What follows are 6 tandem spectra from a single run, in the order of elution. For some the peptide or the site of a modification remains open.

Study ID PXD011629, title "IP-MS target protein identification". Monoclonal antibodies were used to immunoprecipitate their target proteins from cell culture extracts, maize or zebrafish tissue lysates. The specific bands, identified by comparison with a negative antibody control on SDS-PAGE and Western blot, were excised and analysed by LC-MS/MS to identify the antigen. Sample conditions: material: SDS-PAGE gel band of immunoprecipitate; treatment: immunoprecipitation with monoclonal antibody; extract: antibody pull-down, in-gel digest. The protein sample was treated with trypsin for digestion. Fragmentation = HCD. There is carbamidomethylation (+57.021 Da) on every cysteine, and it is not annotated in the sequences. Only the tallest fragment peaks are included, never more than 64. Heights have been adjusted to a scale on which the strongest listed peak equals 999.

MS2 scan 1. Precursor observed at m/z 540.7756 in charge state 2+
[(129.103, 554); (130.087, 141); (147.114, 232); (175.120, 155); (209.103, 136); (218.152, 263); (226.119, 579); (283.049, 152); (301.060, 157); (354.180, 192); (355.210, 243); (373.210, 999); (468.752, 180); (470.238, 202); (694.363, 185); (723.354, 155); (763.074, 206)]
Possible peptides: unassigned

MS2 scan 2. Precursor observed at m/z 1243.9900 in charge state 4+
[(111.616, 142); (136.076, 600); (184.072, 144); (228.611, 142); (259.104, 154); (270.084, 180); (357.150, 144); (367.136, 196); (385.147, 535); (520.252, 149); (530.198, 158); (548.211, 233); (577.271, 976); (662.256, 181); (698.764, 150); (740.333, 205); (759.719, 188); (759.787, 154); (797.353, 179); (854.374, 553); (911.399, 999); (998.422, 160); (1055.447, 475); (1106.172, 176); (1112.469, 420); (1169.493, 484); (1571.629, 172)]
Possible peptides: no peptide assigned

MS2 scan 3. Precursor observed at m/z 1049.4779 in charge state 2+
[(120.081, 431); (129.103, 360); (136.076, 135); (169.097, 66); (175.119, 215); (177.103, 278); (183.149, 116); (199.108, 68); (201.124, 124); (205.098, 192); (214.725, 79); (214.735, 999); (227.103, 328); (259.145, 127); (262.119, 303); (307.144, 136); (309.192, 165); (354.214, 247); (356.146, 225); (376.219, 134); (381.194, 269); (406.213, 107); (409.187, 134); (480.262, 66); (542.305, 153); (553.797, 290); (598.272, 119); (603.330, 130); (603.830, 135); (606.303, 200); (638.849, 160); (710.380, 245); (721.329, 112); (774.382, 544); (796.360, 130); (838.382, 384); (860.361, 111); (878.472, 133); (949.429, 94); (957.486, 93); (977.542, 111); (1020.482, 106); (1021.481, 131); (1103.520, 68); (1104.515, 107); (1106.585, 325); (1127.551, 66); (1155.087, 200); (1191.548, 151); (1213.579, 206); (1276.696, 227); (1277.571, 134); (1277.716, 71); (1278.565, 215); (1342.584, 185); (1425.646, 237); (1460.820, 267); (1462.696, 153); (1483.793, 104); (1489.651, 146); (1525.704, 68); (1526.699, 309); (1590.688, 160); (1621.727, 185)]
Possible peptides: none found

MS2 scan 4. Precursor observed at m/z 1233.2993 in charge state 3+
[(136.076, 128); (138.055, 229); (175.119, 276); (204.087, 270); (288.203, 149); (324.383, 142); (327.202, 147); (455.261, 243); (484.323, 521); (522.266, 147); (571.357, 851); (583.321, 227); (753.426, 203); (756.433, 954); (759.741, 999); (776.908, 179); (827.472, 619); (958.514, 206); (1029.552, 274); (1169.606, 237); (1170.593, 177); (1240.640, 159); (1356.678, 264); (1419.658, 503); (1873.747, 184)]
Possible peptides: none found

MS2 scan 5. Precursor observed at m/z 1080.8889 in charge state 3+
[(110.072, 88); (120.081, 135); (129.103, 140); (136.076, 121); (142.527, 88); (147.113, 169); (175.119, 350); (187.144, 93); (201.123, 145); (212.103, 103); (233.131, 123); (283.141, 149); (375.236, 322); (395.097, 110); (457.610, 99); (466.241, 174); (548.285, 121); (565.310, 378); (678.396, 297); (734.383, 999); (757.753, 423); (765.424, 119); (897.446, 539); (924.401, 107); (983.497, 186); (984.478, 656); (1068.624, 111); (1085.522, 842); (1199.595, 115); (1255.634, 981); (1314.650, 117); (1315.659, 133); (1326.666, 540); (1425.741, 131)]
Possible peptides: no reliable match

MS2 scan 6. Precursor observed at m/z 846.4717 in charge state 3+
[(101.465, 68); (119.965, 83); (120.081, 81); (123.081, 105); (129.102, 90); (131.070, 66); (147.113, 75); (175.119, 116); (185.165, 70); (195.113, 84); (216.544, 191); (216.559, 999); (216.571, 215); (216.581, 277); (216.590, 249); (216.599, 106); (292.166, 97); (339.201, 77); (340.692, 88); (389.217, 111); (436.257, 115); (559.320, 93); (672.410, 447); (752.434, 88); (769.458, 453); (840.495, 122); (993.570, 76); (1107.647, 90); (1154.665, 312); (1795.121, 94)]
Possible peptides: unknown